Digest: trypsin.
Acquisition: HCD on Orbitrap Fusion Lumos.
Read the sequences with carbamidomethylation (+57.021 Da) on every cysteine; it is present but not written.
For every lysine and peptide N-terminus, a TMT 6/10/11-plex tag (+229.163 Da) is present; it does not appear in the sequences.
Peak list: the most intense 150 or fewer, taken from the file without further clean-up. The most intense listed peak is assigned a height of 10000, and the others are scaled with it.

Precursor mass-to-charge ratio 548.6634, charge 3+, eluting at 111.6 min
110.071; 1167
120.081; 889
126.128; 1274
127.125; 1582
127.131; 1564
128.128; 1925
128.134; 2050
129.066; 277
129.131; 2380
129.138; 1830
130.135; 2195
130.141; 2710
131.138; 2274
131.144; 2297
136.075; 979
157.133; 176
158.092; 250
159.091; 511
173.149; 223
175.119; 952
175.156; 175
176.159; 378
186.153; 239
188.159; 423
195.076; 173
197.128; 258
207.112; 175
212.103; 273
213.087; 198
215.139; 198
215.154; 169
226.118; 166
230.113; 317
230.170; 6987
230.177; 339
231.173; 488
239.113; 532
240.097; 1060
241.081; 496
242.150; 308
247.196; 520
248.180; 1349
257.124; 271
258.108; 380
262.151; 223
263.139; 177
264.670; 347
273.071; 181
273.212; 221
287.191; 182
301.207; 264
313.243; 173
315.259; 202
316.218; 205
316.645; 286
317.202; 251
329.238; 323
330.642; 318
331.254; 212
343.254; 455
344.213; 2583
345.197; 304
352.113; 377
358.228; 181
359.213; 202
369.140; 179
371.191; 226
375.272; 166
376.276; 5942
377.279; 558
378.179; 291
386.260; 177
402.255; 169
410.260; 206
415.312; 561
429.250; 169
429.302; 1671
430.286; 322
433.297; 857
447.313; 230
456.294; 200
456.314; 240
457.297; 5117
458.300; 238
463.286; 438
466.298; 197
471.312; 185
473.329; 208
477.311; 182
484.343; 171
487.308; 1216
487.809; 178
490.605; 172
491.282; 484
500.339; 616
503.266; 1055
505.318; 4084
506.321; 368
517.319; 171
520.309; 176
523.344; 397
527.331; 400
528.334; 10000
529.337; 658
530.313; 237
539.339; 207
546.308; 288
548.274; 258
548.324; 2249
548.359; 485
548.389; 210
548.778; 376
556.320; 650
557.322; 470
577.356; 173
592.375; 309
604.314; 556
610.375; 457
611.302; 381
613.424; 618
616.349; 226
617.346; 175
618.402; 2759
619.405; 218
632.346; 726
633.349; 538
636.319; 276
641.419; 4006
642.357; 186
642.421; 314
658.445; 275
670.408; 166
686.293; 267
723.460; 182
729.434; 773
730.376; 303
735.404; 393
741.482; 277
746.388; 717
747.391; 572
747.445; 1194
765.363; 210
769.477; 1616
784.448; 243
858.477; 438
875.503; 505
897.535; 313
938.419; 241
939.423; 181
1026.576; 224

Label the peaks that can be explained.
376.28 -> y1+ +K; 505.32 -> y2+ +E; 618.40 -> y3+ +L; 747.45 -> y4+ +E; 875.50 -> y5+ +Q; 344.21 -> b1+ +N; 457.30 -> b2+ +I; 528.33 -> b3+ +A; 641.42 -> b4+ +I; 769.48 -> b5+ +Q; 897.54 -> b6+ +Q; 1026.58 -> b7+ +E; 487.31 -> y2-H2O+; 729.43 -> y4-H2O+; 858.48 -> y5-NH3+; 429.25 -> y5-H2O++; 316.22 -> a1+; 429.30 -> a2+; 500.34 -> a3+; 613.42 -> a4+; 741.48 -> a5+; 230.11 -> int. QE-CO; 240.10 -> int. QE-H2O; 242.15 -> int. IQ; 257.12 -> int. QQ; 258.11 -> int. QE; 371.19 -> int. QEL; 230.17 -> intact tag; 126.13 -> reporter ion; 127.13 -> reporter ion; 127.13 -> reporter ion; 128.13 -> reporter ion; 128.13 -> reporter ion; 129.13 -> reporter ion; 129.14 -> reporter ion; 130.14 -> reporter ion; 130.14 -> reporter ion; 131.14 -> reporter ion; 131.14 -> reporter ion; 231.17 -> intact tag isotope; 377.28 -> y1+ isotope; 458.30 -> b2+ isotope; 506.32 -> y2+ isotope; 529.34 -> b3+ isotope; 619.41 -> y3+ isotope; 642.42 -> b4+ isotope

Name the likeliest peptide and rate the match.
1) NIAIQQELEK, 99%

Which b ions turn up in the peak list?
b1, b2, b3, b4, b5, b6 and b7.

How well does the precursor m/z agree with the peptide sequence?
Calculation gives m/z 548.6626, hence an error of +1.5 ppm.

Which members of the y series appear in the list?
y1, y2, y3, y4 and y5.

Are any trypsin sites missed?
Zero.